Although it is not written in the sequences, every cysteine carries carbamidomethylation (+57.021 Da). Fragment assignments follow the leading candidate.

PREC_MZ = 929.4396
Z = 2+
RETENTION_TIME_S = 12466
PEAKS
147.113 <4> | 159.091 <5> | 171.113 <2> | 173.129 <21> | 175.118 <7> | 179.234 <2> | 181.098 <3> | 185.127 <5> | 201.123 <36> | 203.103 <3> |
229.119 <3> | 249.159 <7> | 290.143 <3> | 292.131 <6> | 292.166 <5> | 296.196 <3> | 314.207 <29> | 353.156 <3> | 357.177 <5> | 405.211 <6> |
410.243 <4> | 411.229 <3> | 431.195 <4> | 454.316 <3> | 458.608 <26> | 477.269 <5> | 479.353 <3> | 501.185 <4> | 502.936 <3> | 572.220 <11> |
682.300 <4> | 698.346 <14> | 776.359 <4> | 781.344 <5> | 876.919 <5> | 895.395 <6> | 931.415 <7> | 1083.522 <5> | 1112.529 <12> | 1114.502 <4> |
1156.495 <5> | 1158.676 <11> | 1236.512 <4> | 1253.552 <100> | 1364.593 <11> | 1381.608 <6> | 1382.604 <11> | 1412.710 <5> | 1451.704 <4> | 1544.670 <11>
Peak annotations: 175.118 y1 +R, 290.143 y2 +D, 781.344 y6, 895.395 y7 +N, 1156.495 y9 +NF, 1253.552 y10 +P, 1381.608 y11 +Q, 1544.670 y12 +Y, 201.123 b2 +SL, 314.207 b3 +L, 477.269 b4 +Y, 1236.512 y10-NH3, 1364.593 y11-NH3, 682.300 y11-H2O(2+), 876.919 y14-H2O(2+), 296.196 b3-H2O, 173.129 a2, 405.211 internal LYQ
Hits:
#1 SLLYQPNFNTNFEDR [firm]
Mods: none | Calculated monoisotopic mass: 1856.8693 Da | Error: -2.5 ppm | Source protein: Cytoplasmic FMR1-interacting protein 1 (CYFIP1, Q7L576) | Order not fixed by the main ion series: S1-L2, N7-F8, T10-E13

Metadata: This one is from Homo sapiens. The fragments were produced by HCD.